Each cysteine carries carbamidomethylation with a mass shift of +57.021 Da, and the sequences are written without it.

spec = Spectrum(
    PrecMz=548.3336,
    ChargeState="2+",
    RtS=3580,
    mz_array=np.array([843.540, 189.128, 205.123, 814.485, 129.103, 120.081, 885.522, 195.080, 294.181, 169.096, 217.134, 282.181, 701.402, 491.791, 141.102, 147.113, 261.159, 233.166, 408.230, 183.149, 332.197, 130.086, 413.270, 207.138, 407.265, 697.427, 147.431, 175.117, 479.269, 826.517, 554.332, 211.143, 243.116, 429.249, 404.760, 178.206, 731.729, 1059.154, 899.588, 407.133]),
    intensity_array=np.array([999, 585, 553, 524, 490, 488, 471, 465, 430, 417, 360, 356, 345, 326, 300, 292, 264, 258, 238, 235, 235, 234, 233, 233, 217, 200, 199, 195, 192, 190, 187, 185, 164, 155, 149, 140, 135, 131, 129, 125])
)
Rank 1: LPALFFLFK (0.99)
Molecular formula: C59H86N10O10; Monoisotopic mass: 1094.6528 Da
Fragment annotation:
147.113 → y1
294.181 → y2
407.265 → y3
554.332 → y4
701.402 → y5
814.485 → y6
885.522 → y7
491.791 → y8^2
211.143 → b2
282.181 → b3
129.103 → y1-H2O
130.086 → y1-NH3
183.149 → a2
332.197 → internal ALF
408.230 → internal LFF
429.249 → internal PALF
120.081 → imm. F

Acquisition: Sample details: run type: standard. Method used for fragmentation: HCD. Origin: chemical peptide synthesis.